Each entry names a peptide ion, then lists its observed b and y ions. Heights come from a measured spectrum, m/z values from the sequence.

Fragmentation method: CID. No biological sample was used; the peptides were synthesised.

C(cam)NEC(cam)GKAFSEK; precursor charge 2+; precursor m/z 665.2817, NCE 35
275.081, 30% "b2"; 276.155, 19% "y2"; 355.198, 3% "y6++"; 363.187, 67% "y3"; 404.123, 53% "b3"; 463.724, 10% "y8++"
510.256, 58% "y4"; 528.245, 15% "y9++"; 564.154, 28% "b4"; 581.293, 100% "y5"; 585.266, 39% "y10++"; 592.229, 15% "b10++"
621.176, 24% "b5"; 709.388, 13% "y6"; 749.271, 19% "b6"; 766.409, 63% "y7"; 820.308, 24% "b7"; 926.440, 91% "y8"
967.376, 52% "b8"; 1054.408, 14% "b9"; 1055.483, 65% "y9"; 1169.526, 3% "y10"; 1183.451, 33% "b10"

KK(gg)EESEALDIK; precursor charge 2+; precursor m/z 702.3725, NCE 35
260.197, 38% "y2"; 358.682, 2% "b5++"; 371.240, 11% "b2"; 375.224, 11% "y3"; 423.204, 1% "b6++"; 458.722, 7% "b7++"
488.308, 4% "y4"; 500.283, 4% "b3"; 515.264, 10% "b8++"; 559.345, 17% "y5"; 572.778, 29% "b9++"; 629.325, 22% "b4"
638.325, 67% "y10++"; 688.388, 3% "y6"; 716.357, 2% "b5"; 775.420, 16% "y7"; 845.400, 14% "b6"; 904.462, 13% "y8"
916.437, 10% "b7"; 1029.521, 19% "b8"; 1033.505, 26% "y9"; 1144.548, 100% "b9"; 1257.632, 26% "b10"; 1275.643, 21% "y10"

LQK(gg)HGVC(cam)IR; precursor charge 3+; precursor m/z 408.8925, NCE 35
175.119, 4% "y1"; 224.620, 7% "y3++"; 242.150, 12% "b2"; 288.203, 12% "y2"; 302.665, 4% "y5++"; 311.177, 14% "b4++"
339.688, 2% "b5++"; 371.195, 68% "y6++"; 389.222, 10% "b6++"; 448.234, 17% "y3"; 469.237, 2% "b7++"; 484.288, 1% "b3"
492.264, 100% "y7++"; 547.302, 20% "y4"; 556.293, 42% "y8++"; 604.324, 25% "y5"; 621.347, 3% "b4"; 741.382, 3% "y6"

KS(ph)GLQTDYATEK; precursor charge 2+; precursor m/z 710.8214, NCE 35
276.155, 5% "y2"; 296.101, 13% "b2"; 353.122, 1% "b3"; 377.203, 16% "y3"; 405.673, 1% "b7++"; 414.193, 1% "y7++"
448.240, 12% "y4"; 466.206, 6% "b4"; 478.222, 3% "y8++"; 522.724, 49% "b9++"; 534.764, 2% "y9++"; 563.275, 1% "y10++"
594.265, 19% "b5"; 611.304, 100% "y5"; 637.769, 8% "b11++"; 646.774, 20% "y11++"; 695.312, 11% "b6"; 726.330, 15% "y6"
810.339, 36% "b7"; 827.378, 27% "y7"; 955.437, 22% "y8"; 973.403, 6% "b8"; 1044.440, 8% "b9"; 1068.521, 9% "y9"
1125.542, 48% "y10"; 1145.487, 2% "b10"; 1274.530, 12% "b11"; 1292.541, 22% "y11"